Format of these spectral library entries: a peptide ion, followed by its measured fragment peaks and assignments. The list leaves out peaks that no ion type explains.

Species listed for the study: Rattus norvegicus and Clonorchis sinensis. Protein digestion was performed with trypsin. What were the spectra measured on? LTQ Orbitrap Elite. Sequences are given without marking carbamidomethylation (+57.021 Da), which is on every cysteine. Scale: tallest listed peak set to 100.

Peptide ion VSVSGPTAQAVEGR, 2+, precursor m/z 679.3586
[112.087,18.57] = imm(R-NH3); [127.087,15.70] = int GP-CO; [155.082,18.79] = int GP; [158.092,20.58] = y(1)-NH3; [159.113,95.42] = a(2); [169.097,37.79] = b(2)-H2O
[171.113,26.65] = int AV; [175.119,87.21] = y(1); [181.097,20.54] = int PT-H2O; [187.107,100.00] = b(2); [199.107,24.39] = int PT; [200.102,15.62] = int AQ
[232.140,65.61] = y(2); [238.119,15.17] = int GPT-H2O; [256.129,28.80] = int GPT; [268.166,36.57] = b(3)-H2O; [274.140,19.85] = int SVS; [361.181,26.08] = y(3)
[460.251,22.04] = y(4); [531.290,41.96] = y(5); [642.323,16.71] = y(6)-NH3; [659.346,44.31] = y(6); [730.383,43.74] = y(7); [831.430,35.36] = y(8)
[928.486,60.73] = y(9); [985.508,65.11] = y(10); [1072.539,91.99] = y(11)
Probability: 0.99

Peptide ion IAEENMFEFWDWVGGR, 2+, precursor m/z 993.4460
[102.054,20.61] = imm(E); [120.080,69.04] = imm(F); [157.132,45.04] = a(2); [159.091,33.96] = imm(W); [173.090,24.13] = int AE-CO; [175.117,33.06] = y(1)
[185.127,57.08] = b(2); [201.085,40.38] = int AE; [241.078,19.23] = int EE-H2O; [244.091,25.20] = int EN; [259.091,20.26] = int EE; [277.116,41.55] = int FE
[289.158,49.32] = y(3); [314.169,19.87] = b(3); [330.124,15.47] = int AEE; [373.131,23.33] = int EEN; [388.226,15.43] = y(4); [449.177,35.38] = int FWD
[574.305,100.00] = y(5); [689.328,23.93] = y(6); [875.411,24.39] = y(7); [1151.512,26.71] = y(9); [1298.575,39.99] = y(10)
Probability: 0.99

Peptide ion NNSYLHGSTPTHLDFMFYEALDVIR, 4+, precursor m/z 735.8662
[102.056,13.48] = imm(E); [104.053,10.98] = imm(M); [110.072,54.00] = imm(H); [120.081,73.24] = imm(F); [136.076,100.00] = imm(Y); [175.120,30.83] = y(1)
[201.089,5.85] = int EA; [201.125,8.44] = int LD-CO; [229.095,9.56] = b(2); [229.120,7.46] = int LD; [265.120,5.67] = int YE-CO; [271.177,8.94] = y(2)-NH3
[288.205,8.54] = y(2); [293.115,6.31] = int YE; [298.116,8.23] = b(3)-H2O; [300.159,6.41] = int TPT; [316.127,8.20] = b(3); [387.274,26.66] = y(3)
[461.180,6.77] = b(4)-H2O; [502.303,26.34] = y(4); [615.387,20.85] = y(5); [655.303,7.65] = b(12)++; [686.425,25.63] = y(6); [729.331,5.76] = b(6)
[760.854,11.87] = b(14)-NH3++; [769.362,22.71] = b(14)++; [815.459,14.93] = y(7); [842.894,6.00] = b(15)++; [978.525,8.62] = y(8)
Probability: 0.99